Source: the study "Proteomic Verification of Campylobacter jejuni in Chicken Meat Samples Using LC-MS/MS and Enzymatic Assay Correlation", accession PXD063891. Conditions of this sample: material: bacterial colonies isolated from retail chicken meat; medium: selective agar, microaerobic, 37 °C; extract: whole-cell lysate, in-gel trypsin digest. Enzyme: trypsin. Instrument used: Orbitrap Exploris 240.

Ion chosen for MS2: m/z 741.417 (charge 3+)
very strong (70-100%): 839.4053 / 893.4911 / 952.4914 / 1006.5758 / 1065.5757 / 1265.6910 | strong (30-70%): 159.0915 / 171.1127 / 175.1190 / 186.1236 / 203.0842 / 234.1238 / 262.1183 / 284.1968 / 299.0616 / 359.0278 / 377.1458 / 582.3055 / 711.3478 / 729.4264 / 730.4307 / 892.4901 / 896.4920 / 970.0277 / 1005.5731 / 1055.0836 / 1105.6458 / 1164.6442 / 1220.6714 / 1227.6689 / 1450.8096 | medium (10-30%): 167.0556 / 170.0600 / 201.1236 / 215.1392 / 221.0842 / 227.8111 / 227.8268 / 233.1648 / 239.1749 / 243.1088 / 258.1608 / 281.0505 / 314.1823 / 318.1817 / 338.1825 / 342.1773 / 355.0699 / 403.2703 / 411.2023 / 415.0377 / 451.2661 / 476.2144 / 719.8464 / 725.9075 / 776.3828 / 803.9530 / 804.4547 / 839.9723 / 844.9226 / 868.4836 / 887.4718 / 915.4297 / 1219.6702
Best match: IGLFGGAGVGKTVLIQEMIYR [99%]
Modifications: none
Elemental formula: C102H168N26O27S
Calculated mass: 2221.2293 Da
Bond coverage: 16 of 20
What each peak is:
171.1127,b2
175.1190,y1
186.1236,internal-GK
201.1236,internal-TV
243.1088,internal-GGAG
262.1183,internal-FGG
284.1968,b3
318.1817,internal-GLF
338.1825,y2
411.2023,y6-H2O++
451.2661,y3
582.3055,y4
711.3478,y5
725.9075,y12++
803.9530,y14++
804.4547,y14++ 13C
839.4053,y6
896.4920,y17++
952.4914,y7
970.0277,y18++
1055.0836,y20++
1065.5757,y8
1164.6442,y9
1265.6910,y10
1450.8096,y12